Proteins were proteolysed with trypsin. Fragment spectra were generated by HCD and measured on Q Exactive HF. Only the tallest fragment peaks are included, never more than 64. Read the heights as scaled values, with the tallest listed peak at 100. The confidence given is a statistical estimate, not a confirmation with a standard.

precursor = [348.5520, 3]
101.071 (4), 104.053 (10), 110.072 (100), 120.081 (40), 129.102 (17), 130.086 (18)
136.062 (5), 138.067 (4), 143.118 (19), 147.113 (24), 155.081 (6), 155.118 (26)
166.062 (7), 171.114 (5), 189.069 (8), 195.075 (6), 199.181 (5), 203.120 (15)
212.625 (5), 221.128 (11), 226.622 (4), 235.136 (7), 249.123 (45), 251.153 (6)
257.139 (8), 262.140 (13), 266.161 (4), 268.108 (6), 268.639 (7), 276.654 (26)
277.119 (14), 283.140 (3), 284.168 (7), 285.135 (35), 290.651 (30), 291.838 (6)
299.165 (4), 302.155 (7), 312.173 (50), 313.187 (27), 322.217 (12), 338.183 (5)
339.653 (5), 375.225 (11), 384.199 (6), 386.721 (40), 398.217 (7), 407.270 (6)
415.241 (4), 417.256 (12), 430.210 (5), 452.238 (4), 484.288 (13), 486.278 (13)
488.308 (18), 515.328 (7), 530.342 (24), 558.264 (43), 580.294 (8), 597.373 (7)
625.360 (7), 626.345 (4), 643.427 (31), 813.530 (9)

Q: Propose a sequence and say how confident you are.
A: VMGILINRK
Certainty: 99%
Competing matches: none

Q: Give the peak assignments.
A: 147.113 [y1], 417.256 [y3], 530.342 [y4], 643.427 [y5], 322.217 [y5^2], 813.530 [y7], 407.270 [y7^2], 129.102 [y1-H2O], 130.086 [y1-NH3], 203.120 [a2], 104.053 [Imm-M]

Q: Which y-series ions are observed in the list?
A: y1, y3, y4, y5 and y7.

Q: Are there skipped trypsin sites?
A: 1 (after R8).